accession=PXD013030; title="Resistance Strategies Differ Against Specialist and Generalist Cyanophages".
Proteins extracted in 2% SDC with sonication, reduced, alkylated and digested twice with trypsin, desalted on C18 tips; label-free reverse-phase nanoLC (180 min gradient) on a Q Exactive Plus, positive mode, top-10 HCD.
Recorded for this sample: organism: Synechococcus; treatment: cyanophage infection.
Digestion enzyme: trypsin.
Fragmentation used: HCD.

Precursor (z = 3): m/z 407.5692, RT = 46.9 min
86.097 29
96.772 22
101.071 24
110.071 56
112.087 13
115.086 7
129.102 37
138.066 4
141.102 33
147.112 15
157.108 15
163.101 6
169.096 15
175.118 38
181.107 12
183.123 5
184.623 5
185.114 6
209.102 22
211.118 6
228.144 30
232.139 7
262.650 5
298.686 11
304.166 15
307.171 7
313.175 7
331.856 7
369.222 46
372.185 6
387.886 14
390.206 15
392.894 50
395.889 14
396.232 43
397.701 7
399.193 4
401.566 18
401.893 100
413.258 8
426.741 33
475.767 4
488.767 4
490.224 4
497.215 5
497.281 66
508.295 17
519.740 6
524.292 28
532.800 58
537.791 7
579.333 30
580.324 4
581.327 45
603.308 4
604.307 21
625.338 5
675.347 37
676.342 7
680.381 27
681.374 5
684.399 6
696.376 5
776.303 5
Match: RAPAQTARPPR
P(correct): 99%
Chemical formula: C51H89N21O14 | Explained intensity: 59% | Backbone bonds with an ion: 9 of 10 | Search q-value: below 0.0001
Fragment assignments:
| m/z | ion |
|---|---|
| 101.071 | imm Q |
| 112.087 | imm R-NH3 |
| 141.102 | AP-CO internal |
| 157.108 | y1-H2O |
| 163.101 | b3^2 |
| 169.096 | AP internal |
| 175.118 | y1 |
| 185.114 | y3^2 |
| 211.118 | b2-NH3 |
| 228.144 | b2 |
| 262.650 | b5^2 |
| 298.686 | y5^2 |
| 304.166 | b6-H2O^2 |
| 313.175 | b6^2 |
| 331.856 | y9^3 |
| 369.222 | y3 |
| 372.185 | AQTA internal |
| 396.232 | b4 |
| 401.566 | parent-H2O^3 |
| 401.893 | parent-NH3^3 |
| 426.741 | b8^2 |
| 488.767 | y9-NH3^2 |
| 497.281 | y9^2 |
| 508.295 | y4-NH3 |
| 524.292 | b5 |
| 532.800 | y10^2 |
| 579.333 | y5-NH3 |
| 625.338 | b6 |
| 680.381 | y6-NH3 |
| 696.376 | b7 |